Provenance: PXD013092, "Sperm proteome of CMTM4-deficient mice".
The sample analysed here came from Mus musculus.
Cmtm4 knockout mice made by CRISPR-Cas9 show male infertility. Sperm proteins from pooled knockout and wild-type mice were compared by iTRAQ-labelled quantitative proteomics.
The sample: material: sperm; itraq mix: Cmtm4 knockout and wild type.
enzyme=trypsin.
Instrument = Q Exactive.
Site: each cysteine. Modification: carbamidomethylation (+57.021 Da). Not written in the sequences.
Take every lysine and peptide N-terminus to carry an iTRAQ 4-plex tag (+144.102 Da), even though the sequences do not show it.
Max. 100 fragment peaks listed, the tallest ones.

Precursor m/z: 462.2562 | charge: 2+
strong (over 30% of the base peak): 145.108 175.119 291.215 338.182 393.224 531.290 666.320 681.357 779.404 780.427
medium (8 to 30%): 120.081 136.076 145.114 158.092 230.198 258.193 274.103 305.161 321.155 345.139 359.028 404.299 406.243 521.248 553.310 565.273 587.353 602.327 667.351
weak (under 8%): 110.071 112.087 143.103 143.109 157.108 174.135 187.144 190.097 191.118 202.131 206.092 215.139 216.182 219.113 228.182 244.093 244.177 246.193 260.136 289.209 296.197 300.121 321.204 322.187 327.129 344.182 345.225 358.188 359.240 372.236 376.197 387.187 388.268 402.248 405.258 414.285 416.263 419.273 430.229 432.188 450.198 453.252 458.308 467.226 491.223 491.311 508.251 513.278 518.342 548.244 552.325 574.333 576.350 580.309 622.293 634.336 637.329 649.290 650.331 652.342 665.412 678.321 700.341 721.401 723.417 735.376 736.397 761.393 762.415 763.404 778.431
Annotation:
- 175.119: y1 +R
- 322.187: y2 +F
- 393.224: y3 +A
- 508.251: y4 +D
- 565.273: y5 +G
- 666.320: y6 +T
- 258.193: b1 +L
- 359.240: b2 +T
- 416.263: b3 +G
- 531.290: b4 +D
- 602.327: b5 +A
- 157.108: y1-H2O
- 158.092: y1-NH3
- 305.161: y2-NH3
- 376.197: y3-NH3
- 491.223: y4-NH3
- 548.244: y5-NH3
- 649.290: y6-NH3
- 513.278: b4-H2O
- 230.198: a1
- 388.268: a3
- 574.333: a5
- 453.252: precursor-H2O(2+)
- 244.093: int(GDA)
- 274.103: int(TGD)
- 345.139: int(TGDA)
- 112.087: R-NH3 immonium
- 120.081: F immonium
- 145.108: whole tag
Best hit: LTGDAFR
Reliability: 99%
PTMs: only the fixed ones
Formula: C38[13C]3H66N11[15N]O12
Monoisotopic mass: 922.4994 Da
Precursor mass error: -1.7 ppm
Matched intensity: 44%
Bonds covered: 6 of 6
Source protein: Thioredoxin domain-containing protein 12 (Txndc12, Q9CQU0)
Protein's organism: Mus musculus
Precursor neutral mass: 922.498 Da
Order not fixed by the main ion series: none